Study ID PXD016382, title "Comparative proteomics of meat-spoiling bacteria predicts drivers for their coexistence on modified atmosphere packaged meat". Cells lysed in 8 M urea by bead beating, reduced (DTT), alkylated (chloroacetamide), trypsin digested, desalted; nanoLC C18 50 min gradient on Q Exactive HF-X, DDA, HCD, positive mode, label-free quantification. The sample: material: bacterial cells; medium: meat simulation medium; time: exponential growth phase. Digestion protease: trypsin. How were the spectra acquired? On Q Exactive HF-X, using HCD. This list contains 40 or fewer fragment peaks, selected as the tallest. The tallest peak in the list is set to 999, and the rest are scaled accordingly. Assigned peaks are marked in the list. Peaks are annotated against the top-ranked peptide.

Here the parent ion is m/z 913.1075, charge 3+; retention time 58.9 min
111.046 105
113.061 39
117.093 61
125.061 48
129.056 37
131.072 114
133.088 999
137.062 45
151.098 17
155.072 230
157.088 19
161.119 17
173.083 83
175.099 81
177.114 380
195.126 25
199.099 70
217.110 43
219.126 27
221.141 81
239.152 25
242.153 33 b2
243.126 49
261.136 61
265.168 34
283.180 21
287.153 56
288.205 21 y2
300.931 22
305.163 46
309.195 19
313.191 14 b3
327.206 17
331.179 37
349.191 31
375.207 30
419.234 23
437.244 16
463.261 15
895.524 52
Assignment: LQAYQTYLDMPMHSWGPDLSDIR
Reliability: toss-up
Competing matches: none found